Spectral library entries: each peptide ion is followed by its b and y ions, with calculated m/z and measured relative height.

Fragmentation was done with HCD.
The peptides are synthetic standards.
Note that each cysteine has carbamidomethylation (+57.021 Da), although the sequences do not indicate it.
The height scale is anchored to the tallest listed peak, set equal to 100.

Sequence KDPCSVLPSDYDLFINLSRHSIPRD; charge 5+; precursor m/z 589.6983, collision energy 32
134.0448	2	y1
244.1292	9	b2
294.6259	3	b5^2
341.1819	1	b3
344.1602	5	b6^2
387.1987	8	y3
400.7022	2	b7^2
436.5775	2	y11^3
440.7410	1	y7^2
484.2570	8	y8^2
485.6003	2	y12^3
500.2827	2	y4
501.2126	8	b4
523.2950	1	y13^3
540.7991	8	y9^2
587.3148	5	y5
588.2446	28	b5
597.8206	48	y10^2
615.9917	3	y15^3
654.3625	40	y11^2
683.3447	6	y17^3
687.3130	76	b6
689.3032	7	b12^2
715.6956	100	y18^3
724.3737	5	y6
727.8968	43	y12^2
753.3903	7	y19^3
784.4388	39	y13^2
800.3971	9	b7
841.9523	33	y14^2
923.4839	29	y15^2
967.5068	5	y8
980.9974	35	y16^2
1024.5134	56	y17^2
1073.0398	3	y18^2

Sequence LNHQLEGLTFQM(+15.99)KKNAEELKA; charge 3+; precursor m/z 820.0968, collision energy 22
218.1499	76	y2
228.1343	30	b2
331.2340	59	y3
365.1932	100	b3
460.2766	14	y4
493.2518	68	b4
589.3159	16	y10^2
589.3192	16	y5
606.3358	34	b5
735.3784	40	b6
774.3992	25	y7
777.4033	25	y13^2
862.4560	32	y15^2
926.9773	55	y16^2
983.5193	47	y17^2
1047.5486	48	y18^2
1121.0703	23	b19^2

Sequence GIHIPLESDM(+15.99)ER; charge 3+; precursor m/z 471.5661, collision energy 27
175.1190	10	y1
259.6579	18	b5^2
283.6156	6	y4^2
304.1616	10	y2
308.1717	26	b3
316.2000	8	b6^2
327.1316	27	y5^2
380.7213	11	b7^2
421.2558	37	b4
451.1969	22	y3
518.3085	36	b5
566.2239	27	y4
631.3926	41	b6
653.2559	100	y5
760.4352	11	b7
782.2985	34	y6

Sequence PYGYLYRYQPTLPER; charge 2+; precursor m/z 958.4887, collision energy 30
175.1190	100	y1
261.1234	14	b2
318.1448	19	b3
401.2143	42	y3
481.2082	18	b4
514.2984	5	y4
594.2922	17	b5
602.7929	4	b9^2
661.8462	10	y10^2
701.8431	5	b11^2
712.3988	39	y6
718.3882	4	y11^2
757.3555	5	b6
828.4307	6	y13^2
840.4574	14	y7
909.9623	5	y14^2
913.4567	12	b7
1003.5208	32	y8
1204.5786	25	b9
1402.6790	12	b11
1515.7631	33	b12
1741.8584	25	b14